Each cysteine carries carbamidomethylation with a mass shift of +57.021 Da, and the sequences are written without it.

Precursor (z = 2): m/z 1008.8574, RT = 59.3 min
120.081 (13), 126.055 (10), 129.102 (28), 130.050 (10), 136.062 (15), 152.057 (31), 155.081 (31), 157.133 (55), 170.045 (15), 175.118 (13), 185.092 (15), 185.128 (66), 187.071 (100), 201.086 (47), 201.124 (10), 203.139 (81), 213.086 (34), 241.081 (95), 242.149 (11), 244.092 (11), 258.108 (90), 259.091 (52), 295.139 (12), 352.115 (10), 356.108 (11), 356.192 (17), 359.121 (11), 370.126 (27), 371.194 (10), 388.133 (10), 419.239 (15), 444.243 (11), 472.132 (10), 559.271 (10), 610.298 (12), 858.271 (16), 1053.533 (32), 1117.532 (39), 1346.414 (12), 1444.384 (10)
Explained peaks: 203.14 (y2+ +LA) | 259.09 (b2+ +EE) | 388.13 (b3+ +E) | 1444.38 (b12+) | 185.13 (y2-H2O+) | 241.08 (b2-H2O+) | 370.13 (b3-H2O+) | 858.27 (b7-NH3+) | 1346.41 (b12-H3PO4+) | 258.11 (internal GEA) | 359.12 (internal EDN) | 371.19 (internal LGEA)
Best match: EEEEDNEDDGS[+79.9663]DLGEALA, 60%
Neutral mass: 2015.700 Da

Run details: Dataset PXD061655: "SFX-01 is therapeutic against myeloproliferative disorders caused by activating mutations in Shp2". Organism of origin: Mus musculus. Experimental condition: material: CD11b+ myeloid bone marrow cells; genotype: Ptpn11 D61G heterozygous; time: 2 h; medium: serum-free medium; extract: TiO2-enriched phosphopeptides. Proteolysis was carried out with trypsin. The spectra were recorded on Q Exactive.